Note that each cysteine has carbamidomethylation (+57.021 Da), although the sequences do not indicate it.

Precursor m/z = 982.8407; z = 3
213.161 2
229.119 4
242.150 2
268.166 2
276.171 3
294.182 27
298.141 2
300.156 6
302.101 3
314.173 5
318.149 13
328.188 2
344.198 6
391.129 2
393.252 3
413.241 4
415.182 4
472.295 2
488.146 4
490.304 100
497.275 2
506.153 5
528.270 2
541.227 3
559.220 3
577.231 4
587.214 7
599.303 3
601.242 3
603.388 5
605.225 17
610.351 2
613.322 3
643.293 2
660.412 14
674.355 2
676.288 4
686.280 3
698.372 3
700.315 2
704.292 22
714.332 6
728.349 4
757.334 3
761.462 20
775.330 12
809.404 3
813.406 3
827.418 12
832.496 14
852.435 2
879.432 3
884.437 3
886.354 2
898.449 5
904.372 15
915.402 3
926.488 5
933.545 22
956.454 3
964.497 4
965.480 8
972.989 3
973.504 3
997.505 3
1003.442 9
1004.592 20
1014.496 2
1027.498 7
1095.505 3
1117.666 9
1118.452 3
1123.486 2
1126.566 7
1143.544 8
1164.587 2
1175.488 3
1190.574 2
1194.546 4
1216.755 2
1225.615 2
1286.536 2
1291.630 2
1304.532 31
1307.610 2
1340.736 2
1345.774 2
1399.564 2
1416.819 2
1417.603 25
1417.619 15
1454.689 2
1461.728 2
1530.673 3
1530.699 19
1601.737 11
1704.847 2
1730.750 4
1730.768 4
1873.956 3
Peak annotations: 294.182 is y2 +FK; 393.252 is y3 +V; 490.304 is y4 +P; 603.388 is y5 +I; 660.412 is y6 +G; 761.462 is y7 +T; 832.496 is y8 +A; 933.545 is y9 +T; 1117.666 is y11 +LA; 1345.774 is y13 +EV; 1416.819 is y14 +A; 391.129 is b4; 506.153 is b5 +D; 605.225 is b6 +V; 704.292 is b7 +V; 775.330 is b8 +A; 904.372 is b9 +E; 1003.442 is b10 +V; 1175.488 is b12 +DG; 1304.532 is b13 +E; 1417.619 is b14 +L; 1530.699 is b15 +I; 1601.737 is b16 +A; 1730.768 is b17 +E; 276.171 is y2-H2O; 472.295 is y4-H2O; 488.146 is b5-H2O; 541.227 is b6-CH4SO; 587.214 is b6-H2O; 686.280 is b7-H2O; 886.354 is b9-H2O; 1286.536 is b13-H2O; 577.231 is a6; 213.161 is internal VL; 229.119 is internal EV; 268.166 is internal GIP; 300.156 is internal VAE; 302.101 is internal DGE; 314.173 is internal DVV; 344.198 is internal PVF; 413.241 is internal GELI; 415.182 is internal AEVD
Candidates:
* AGDM[Oxidation]DVVAEVDGELIAEVLATATGIPVFK | 99%
Modified residues: oxidation on M4
Formula: C130H212N30O45S
Calculated mass: 2945.4944 Da
Precursor mass error: +2.0 ppm
Matched intensity: 65%
Protein: ATP-dependent Clp protease ATP-binding subunit ClpC1 (clpC4, A0ABY3Z1N9)

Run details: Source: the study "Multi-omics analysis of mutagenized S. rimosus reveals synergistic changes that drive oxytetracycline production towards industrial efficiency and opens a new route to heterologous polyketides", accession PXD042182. In terms of species, the sample is from Streptomyces rimosus subsp. rimosus. Sample details: material: cells. The sample was digested using trypsin. Instrument for these spectra: Q Exactive HF. The software merged each recognised isotope cluster into one peak at charge 1.